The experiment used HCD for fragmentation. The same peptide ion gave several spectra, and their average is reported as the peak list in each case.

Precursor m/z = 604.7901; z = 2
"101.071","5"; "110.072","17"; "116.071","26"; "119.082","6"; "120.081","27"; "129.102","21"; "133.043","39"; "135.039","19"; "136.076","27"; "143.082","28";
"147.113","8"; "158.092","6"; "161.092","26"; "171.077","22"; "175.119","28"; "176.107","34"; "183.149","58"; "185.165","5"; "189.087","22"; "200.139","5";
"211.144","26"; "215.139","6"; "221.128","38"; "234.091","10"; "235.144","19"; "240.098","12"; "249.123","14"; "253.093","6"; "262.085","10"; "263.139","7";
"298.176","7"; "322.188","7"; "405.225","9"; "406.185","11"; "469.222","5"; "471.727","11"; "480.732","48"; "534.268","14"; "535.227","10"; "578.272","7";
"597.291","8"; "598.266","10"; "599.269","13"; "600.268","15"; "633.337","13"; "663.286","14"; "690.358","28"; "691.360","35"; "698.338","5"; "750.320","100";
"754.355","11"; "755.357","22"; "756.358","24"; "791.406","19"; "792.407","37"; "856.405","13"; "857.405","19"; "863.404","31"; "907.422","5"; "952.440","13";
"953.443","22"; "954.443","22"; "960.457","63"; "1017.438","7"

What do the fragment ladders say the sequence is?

The precursor's neutral mass is 1207.566 Da, given m/z 604.7901 and charge 2+.

Take water plus a proton (19.018) as the start and read the y series from the C-terminus:
y1 175.119: +156.101 = R
y3 406.185: +231.066 = a gap (could be C + Q, in either order)
y4 535.227: +129.042 = E
y5 663.286: +128.059 = Q
y6 750.320: +87.034 = S
y7 863.404: +113.084 = L/I
y8 960.457: +97.053 = P
Whole peptide (MH+) minus the last y ion: 248.12 = a gap (could be F + T, in either order)

Result: <248.12>PLSQE<231.066>R, incomplete where a mass is shown. Any L could be I.

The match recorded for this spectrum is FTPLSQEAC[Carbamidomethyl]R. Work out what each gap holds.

FT accounts for the 248.12 gap (calc. 248.116).
AC[Carbamidomethyl] accounts for the 231.066 gap (calc. 231.068).
Its calculated mass is 1207.566 Da, and the precursor gives 1207.566.

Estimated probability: 0.99
Annotated peaks:
m/z 101.071: immonium Q
m/z 120.081: immonium F
m/z 133.043: immonium C(cam)
m/z 158.092: y1-NH3
m/z 175.119: y1
m/z 221.128: a2
m/z 249.123: b2
m/z 298.176: int(PLS)
m/z 406.185: y3
m/z 471.727: y8-H2O++
m/z 480.732: y8++
m/z 535.227: y4
m/z 663.286: y5
m/z 750.320: y6
m/z 857.405: b8-NH3
m/z 863.404: y7
m/z 960.457: y8
m/z 1017.438: b9-NH3